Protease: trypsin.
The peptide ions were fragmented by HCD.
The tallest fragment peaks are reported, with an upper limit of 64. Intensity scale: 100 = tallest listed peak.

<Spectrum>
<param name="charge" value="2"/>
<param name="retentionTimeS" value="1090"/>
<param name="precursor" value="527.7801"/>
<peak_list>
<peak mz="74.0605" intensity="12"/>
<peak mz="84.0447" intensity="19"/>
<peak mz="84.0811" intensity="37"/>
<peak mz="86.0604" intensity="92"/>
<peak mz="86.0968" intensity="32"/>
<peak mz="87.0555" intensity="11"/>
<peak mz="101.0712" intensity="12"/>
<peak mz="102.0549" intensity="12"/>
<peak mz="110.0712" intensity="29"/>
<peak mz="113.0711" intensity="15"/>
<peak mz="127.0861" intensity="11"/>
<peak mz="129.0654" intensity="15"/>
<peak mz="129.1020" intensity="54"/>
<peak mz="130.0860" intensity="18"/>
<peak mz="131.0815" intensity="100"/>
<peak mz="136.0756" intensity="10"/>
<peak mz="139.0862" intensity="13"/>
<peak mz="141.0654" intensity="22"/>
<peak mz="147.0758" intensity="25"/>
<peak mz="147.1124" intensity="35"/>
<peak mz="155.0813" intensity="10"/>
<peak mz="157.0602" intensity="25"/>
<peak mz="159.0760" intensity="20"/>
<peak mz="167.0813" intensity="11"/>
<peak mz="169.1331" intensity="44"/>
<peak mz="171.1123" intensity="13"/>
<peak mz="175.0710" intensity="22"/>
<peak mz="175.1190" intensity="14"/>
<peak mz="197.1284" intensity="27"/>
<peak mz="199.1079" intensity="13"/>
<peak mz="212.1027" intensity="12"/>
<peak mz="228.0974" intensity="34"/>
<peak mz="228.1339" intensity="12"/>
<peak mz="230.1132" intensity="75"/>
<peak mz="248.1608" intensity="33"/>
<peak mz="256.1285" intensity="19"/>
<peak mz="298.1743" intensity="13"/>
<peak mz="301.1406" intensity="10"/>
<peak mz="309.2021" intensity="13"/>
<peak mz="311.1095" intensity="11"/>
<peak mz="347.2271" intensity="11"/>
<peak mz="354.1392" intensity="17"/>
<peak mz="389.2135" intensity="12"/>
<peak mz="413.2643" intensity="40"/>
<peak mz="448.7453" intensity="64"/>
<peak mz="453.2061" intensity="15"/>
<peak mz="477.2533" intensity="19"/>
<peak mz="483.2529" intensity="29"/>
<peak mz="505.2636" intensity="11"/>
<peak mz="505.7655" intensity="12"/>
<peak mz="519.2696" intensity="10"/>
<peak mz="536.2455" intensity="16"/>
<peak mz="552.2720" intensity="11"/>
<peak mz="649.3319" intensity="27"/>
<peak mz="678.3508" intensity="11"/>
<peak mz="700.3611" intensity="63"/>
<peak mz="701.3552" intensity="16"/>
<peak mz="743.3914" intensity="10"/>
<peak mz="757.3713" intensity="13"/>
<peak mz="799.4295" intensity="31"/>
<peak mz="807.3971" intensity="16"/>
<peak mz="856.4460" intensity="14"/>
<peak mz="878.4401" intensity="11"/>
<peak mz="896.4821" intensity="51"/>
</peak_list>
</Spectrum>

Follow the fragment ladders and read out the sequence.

At charge 2+, a precursor m/z of 527.7801 gives a neutral mass of 1053.546 Da.

We read the y series from the C-terminus, starting from water plus a proton (19.018):
y1 147.1124: +128.0946 = K
y2 248.1608: +101.0484 = T
y3 347.2271: +99.0663 = V
y ion 700.3611: +353.1340 = a gap that this step does not resolve
y ion 799.4295: +99.0684 = V
y ion 896.4821: +97.0526 = P
Spacing between the final y ion and MH+: 158.07 = T with the terminal +57.02

Start at 1.007 (a proton) and follow the b series from the N-terminus:
b1 159.0760: +158.0687 = T with the terminal +57.02
b2 256.1285: +97.0525 = P
b ion 807.3971: +551.2686 = a gap that this step does not resolve
From the last b ion up to MH+ less water: 229.15 = a mass that would fit K + T

Sequence with mass gaps: (+57.02)-TPV[gap 353.1340]VTK.

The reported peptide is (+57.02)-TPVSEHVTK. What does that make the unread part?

The gap of 353.1340 is SEH, calculated 353.134.
Peptide mass: 1053.545 Da (calculated).

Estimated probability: 85%
Marked peaks:
mz,ion
74.0605,immonium T
84.0447,immonium E-H2O
84.0811,immonium K-NH3
102.0549,immonium E
110.0712,immonium H
129.1020,y1-H2O
130.0860,y1-NH3
131.0815,a1
147.1124,y1
159.0760,b1
228.1339,a2
248.1608,y2
256.1285,b2
347.2271,y3
354.1392,internal SEH
448.7453,y8 2+
453.2061,internal VSEH
519.2696,p-NH3 2+
649.3319,internal PVSEHV
700.3611,y6
799.4295,y7
807.3971,b7
896.4821,y8